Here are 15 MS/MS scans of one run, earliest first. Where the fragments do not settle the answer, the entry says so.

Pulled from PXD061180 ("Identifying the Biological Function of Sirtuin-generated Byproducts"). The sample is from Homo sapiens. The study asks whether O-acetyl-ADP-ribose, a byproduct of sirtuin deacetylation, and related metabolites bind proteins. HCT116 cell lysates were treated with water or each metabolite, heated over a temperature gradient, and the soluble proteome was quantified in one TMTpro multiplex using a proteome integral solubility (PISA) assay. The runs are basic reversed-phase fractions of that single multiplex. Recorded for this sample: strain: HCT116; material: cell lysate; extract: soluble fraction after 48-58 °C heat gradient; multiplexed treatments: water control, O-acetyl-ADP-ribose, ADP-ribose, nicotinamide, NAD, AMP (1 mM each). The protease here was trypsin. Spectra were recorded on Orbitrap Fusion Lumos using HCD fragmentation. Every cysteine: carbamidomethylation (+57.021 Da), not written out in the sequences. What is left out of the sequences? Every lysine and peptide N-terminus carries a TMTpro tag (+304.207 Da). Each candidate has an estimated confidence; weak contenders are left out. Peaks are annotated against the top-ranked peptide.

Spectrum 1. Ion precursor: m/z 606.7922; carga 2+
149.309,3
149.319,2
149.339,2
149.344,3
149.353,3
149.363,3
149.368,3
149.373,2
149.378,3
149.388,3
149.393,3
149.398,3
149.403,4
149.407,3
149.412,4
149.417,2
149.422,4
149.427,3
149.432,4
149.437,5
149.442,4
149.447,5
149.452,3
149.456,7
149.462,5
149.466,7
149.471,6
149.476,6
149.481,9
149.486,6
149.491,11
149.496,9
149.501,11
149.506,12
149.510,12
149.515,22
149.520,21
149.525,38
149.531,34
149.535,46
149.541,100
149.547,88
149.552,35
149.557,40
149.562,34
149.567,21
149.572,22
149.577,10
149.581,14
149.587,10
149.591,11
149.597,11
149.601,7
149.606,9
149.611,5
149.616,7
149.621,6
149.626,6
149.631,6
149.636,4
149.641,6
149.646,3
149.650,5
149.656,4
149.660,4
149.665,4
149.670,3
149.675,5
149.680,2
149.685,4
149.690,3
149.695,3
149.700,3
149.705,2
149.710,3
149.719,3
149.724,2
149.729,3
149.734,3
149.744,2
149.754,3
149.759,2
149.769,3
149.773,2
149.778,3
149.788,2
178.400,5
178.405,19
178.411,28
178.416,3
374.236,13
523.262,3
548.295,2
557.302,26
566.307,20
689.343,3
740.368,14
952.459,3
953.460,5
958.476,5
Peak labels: -
Leading candidate: no reliable match

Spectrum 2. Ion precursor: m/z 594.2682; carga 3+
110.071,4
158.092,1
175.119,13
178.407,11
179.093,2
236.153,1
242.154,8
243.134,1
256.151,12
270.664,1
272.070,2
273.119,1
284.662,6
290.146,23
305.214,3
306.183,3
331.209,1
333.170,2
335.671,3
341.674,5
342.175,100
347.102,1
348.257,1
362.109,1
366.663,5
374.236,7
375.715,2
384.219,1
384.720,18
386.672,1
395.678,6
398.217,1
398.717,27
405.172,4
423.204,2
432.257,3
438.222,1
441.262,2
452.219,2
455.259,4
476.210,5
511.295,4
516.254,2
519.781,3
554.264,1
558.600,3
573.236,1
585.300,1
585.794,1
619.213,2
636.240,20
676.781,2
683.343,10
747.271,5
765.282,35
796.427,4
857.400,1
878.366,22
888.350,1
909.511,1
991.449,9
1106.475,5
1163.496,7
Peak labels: -
Leading candidate: unknown

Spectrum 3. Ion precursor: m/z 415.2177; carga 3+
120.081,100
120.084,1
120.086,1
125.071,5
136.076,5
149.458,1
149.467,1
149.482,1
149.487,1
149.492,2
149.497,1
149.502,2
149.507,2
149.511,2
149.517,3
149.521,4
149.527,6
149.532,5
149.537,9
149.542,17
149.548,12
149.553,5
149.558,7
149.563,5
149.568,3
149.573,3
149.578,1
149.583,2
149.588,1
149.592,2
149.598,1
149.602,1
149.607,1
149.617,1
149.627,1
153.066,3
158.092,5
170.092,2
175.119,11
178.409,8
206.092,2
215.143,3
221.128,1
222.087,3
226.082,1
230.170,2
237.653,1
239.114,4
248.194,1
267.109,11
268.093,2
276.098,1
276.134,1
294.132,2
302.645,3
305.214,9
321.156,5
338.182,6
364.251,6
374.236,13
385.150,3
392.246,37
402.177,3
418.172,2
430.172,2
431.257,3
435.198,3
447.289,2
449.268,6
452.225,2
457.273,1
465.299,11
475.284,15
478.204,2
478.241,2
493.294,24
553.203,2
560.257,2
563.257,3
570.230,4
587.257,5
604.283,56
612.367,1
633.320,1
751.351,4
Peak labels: -
Leading candidate: none found

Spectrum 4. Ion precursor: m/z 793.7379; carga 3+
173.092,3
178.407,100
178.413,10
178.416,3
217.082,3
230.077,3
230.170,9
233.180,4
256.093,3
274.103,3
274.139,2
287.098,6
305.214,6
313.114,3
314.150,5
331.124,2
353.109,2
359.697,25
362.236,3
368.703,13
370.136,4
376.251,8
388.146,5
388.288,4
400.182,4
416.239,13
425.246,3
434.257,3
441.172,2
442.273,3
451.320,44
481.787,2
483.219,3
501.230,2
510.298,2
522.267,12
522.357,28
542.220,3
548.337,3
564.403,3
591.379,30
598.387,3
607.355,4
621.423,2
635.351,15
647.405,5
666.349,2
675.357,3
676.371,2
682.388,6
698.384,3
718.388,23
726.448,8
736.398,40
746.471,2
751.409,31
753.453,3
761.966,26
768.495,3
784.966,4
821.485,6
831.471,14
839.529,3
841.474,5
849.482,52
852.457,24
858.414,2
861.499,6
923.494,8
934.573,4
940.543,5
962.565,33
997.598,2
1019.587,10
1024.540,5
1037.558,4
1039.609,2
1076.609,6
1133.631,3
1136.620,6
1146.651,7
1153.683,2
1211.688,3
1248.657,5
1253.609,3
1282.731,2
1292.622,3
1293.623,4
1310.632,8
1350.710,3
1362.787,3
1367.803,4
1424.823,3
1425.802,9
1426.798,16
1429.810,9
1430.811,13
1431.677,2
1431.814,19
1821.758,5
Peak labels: -
Leading candidate: unassigned

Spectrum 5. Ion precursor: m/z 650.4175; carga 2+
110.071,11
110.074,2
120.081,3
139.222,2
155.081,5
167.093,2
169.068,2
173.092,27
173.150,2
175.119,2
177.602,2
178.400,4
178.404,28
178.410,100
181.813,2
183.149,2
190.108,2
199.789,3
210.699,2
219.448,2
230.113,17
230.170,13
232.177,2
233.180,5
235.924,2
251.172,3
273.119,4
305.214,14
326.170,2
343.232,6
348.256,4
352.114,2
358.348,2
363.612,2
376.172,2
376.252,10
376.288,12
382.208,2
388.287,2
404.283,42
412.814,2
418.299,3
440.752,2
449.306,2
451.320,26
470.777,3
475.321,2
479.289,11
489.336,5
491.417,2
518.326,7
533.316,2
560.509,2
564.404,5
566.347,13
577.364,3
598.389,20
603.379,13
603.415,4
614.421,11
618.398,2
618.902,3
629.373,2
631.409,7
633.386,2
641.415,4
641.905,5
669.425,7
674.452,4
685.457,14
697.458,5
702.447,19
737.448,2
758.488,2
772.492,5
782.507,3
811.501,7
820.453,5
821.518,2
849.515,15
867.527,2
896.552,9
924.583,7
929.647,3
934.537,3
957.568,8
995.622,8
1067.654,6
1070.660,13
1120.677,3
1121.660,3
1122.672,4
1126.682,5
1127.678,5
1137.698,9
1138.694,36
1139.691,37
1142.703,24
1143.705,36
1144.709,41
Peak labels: -
Leading candidate: no confident match

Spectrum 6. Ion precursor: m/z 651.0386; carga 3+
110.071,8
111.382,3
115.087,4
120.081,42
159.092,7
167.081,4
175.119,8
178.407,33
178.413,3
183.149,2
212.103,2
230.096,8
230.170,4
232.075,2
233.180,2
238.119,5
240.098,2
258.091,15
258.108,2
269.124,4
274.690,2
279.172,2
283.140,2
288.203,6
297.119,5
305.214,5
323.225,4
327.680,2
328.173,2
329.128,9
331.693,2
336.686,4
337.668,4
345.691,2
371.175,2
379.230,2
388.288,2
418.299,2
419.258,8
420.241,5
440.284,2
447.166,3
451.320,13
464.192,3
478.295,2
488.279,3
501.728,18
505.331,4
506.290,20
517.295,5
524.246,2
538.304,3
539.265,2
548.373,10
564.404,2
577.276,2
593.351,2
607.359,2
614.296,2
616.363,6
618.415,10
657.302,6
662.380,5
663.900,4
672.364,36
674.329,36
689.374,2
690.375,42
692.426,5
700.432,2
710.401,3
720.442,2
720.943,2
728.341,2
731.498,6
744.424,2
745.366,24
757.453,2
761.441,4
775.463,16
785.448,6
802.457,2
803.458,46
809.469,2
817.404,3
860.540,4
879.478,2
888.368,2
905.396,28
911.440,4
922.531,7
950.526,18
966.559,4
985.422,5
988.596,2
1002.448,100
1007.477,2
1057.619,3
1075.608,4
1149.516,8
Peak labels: -
Leading candidate: unknown

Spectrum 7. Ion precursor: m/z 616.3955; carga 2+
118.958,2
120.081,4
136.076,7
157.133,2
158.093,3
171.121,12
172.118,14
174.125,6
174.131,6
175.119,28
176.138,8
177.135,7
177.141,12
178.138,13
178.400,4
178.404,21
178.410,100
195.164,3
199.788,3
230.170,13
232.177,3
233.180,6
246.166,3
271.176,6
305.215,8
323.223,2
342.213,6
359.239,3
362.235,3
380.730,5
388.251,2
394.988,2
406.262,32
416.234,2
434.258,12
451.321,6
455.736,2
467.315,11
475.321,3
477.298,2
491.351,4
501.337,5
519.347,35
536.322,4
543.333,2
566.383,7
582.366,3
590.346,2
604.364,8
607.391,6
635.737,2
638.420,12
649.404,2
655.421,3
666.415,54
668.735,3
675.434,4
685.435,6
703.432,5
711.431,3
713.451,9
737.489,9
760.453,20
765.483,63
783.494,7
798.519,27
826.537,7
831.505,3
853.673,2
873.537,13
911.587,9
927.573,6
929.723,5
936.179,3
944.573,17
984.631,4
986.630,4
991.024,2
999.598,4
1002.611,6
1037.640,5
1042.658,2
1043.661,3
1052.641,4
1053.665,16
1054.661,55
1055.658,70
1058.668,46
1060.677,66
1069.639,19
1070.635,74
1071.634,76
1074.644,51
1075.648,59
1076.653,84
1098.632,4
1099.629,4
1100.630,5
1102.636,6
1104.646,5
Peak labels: -
Leading candidate: unidentified

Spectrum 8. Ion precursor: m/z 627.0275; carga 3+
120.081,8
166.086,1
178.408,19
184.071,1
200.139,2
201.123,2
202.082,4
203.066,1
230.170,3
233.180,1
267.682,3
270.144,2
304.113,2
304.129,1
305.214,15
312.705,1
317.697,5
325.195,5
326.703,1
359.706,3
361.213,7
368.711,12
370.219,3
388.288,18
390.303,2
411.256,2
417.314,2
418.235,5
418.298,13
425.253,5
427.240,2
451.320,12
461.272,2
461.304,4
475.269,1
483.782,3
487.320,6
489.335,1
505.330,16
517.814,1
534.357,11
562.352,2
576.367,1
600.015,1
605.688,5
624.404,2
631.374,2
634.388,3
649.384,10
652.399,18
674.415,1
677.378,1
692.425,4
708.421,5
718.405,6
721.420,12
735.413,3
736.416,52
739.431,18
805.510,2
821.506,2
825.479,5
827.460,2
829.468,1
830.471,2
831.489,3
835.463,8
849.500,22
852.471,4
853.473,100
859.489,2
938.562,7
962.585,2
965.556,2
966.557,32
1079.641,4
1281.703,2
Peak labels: -
Leading candidate: no peptide assigned

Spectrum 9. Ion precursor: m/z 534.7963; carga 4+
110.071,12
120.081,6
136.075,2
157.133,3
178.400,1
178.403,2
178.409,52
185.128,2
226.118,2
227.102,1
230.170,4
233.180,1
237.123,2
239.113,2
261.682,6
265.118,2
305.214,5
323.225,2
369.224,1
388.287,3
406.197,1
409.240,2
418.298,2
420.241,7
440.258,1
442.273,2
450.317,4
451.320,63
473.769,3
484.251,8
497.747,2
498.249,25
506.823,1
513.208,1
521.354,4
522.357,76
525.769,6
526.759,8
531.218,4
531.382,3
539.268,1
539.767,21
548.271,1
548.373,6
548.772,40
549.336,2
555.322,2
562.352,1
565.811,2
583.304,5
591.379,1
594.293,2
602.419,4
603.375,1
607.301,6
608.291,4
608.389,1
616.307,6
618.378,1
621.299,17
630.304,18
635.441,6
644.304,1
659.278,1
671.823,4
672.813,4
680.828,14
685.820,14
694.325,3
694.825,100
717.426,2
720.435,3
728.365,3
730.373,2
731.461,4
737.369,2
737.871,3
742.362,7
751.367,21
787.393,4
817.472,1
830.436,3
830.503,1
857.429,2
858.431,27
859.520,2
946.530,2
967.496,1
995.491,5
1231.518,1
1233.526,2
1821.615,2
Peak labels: -
Leading candidate: not identified

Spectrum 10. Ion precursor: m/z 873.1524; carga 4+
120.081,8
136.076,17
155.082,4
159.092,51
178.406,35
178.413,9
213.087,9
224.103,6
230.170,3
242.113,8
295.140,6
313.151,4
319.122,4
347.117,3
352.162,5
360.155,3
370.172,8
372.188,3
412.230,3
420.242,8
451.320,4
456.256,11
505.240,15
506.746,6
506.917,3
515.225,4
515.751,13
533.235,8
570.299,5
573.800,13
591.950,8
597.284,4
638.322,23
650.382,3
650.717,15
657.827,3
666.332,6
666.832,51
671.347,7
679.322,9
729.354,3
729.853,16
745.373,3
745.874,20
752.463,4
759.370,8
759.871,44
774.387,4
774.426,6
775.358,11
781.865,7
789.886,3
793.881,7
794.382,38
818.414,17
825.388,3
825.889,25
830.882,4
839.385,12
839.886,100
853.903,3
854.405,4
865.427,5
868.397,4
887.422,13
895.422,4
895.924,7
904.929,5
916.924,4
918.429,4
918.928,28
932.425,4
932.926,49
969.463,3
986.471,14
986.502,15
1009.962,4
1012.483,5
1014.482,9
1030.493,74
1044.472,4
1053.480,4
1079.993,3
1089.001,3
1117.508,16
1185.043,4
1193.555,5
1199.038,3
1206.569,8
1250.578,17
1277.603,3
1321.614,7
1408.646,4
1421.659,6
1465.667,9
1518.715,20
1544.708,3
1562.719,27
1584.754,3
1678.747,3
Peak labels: -
Leading candidate: no reliable match

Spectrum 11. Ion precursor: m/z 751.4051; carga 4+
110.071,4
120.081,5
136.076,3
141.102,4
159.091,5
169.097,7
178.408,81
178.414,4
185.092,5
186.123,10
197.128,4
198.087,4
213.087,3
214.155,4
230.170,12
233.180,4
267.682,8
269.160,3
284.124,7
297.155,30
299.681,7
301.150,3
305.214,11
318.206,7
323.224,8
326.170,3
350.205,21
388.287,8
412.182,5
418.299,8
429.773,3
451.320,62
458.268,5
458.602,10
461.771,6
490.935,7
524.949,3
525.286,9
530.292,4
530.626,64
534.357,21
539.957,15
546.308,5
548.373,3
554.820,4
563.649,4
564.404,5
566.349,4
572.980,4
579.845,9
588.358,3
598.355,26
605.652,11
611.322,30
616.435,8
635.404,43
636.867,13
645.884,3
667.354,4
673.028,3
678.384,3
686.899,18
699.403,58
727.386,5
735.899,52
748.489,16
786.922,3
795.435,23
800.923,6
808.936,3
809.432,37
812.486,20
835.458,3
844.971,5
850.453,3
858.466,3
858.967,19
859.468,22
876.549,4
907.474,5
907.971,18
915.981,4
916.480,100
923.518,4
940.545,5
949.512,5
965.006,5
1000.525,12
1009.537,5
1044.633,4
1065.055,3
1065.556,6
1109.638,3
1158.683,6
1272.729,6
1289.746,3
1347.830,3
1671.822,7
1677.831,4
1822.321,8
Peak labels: -
Leading candidate: no peptide assigned

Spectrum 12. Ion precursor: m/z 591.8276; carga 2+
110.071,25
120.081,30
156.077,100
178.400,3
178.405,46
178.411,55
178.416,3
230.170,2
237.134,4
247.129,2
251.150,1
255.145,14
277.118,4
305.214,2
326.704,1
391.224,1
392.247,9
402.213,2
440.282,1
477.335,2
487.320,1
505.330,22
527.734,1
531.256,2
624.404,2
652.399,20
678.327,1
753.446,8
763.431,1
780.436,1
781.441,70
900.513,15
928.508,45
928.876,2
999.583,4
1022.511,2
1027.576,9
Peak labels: -
Leading candidate: no peptide assigned

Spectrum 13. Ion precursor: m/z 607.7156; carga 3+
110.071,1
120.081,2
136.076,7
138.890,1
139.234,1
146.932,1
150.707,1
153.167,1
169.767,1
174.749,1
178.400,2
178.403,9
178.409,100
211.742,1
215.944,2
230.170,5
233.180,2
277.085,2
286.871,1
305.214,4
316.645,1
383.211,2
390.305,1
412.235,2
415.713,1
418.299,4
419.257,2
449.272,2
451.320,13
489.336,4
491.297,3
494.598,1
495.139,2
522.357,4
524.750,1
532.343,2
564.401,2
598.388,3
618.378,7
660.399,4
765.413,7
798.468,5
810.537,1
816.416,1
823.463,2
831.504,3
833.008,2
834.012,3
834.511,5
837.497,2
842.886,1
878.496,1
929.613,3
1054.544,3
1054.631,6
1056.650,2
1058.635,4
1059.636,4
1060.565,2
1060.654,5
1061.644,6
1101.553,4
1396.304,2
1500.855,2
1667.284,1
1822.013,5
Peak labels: -
Leading candidate: unknown

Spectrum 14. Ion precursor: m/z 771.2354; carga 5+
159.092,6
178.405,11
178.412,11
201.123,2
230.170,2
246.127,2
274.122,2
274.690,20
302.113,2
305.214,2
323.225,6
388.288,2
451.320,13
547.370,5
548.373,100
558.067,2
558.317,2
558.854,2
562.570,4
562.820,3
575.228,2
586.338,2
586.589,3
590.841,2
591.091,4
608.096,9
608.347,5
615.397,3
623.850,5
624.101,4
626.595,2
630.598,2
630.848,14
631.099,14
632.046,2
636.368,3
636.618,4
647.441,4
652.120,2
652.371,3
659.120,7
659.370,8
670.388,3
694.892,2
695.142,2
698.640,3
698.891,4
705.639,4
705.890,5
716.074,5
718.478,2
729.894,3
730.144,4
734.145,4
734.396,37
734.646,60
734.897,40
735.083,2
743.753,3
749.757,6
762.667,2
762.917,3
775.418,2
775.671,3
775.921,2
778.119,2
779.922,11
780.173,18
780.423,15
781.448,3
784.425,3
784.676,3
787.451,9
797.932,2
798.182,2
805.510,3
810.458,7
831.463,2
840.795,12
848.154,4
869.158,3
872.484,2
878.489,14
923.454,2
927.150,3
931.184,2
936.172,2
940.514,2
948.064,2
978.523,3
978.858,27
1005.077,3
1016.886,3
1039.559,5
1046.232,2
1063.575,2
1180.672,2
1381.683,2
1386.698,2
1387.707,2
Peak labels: -
Leading candidate: no peptide assigned

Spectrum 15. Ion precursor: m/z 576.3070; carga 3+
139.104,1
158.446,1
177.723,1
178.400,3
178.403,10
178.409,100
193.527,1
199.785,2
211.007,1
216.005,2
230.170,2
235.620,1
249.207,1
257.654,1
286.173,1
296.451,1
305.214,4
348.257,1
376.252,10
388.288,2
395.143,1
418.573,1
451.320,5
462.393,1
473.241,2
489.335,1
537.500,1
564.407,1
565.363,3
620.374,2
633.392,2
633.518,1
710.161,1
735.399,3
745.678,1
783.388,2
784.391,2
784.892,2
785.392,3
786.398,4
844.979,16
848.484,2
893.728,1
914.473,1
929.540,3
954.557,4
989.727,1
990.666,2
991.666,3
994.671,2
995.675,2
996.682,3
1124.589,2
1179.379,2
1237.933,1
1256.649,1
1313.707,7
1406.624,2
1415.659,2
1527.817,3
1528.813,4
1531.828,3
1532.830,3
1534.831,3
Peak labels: -
Leading candidate: no reliable match